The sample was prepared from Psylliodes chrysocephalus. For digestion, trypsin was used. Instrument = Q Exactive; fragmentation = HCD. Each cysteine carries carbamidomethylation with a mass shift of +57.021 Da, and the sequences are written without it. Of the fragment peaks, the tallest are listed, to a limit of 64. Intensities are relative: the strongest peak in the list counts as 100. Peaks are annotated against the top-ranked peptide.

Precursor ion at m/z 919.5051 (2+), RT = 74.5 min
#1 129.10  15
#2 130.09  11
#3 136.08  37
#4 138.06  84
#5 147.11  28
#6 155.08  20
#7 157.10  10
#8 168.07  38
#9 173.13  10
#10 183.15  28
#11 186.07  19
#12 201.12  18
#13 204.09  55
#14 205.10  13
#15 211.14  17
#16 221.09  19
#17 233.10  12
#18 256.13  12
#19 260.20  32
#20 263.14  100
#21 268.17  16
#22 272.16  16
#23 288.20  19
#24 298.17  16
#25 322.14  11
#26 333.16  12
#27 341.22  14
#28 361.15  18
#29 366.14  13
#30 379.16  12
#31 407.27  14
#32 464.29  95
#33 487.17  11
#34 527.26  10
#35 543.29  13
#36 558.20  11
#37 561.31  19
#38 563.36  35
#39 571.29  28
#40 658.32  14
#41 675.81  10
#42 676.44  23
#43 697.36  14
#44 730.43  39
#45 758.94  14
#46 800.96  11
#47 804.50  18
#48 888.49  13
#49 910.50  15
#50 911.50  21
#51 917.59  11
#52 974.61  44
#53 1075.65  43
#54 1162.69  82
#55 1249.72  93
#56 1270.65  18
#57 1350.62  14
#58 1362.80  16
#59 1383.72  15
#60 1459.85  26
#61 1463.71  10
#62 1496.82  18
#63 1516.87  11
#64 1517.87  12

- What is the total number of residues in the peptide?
  18 residues long.

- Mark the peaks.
  y1 = 147.11, y2 = 260.20, y3 = 407.27, y4 = 464.29, y5 = 563.36, y6 = 676.44, y7 = 804.50, y8 = 917.59, y9 = 974.61, y10 = 1075.65, y11 = 1162.69, y12 = 1249.72, y13 = 1362.80, y14 = 1459.85, y14(2+) = 730.43, y15 = 1516.87, y15(2+) = 758.94, b2 = 221.09, b3 = 322.14, b4 = 379.16, y1-H2O = 129.10, y1-NH3 = 130.09, b4-H2O = 361.15, b6-H2O = 571.29, b7-H2O = 658.32, precursor-H2O(2+) = 910.50, int(GP) = 155.08, int(VG) = 157.10, int(LS-CO) = 173.13, int(PL-CO) = 183.15, int(LS) = 201.12, int(PL) = 211.14, int(TGP) = 256.13, int(GPL) = 268.17, int(TGL) = 272.16, int(PLS) = 298.17, int(QLV) = 341.22, Imm-Y = 136.08, y15 M+1 = 1517.87

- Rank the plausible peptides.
  YGTGPLSSTGLQLVGFIK - confident

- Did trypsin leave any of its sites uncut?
  No, none.

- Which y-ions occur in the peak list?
  y1, y2, y3, y4, y5, y6, y7, y8, y9, y10, y11, y12, y13, y14 and y15.

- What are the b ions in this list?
  b2, b3 and b4.

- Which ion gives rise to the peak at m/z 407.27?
  At m/z 407.27 the ion is y3, which denotes the last 3 residues (FIK), charge 1+.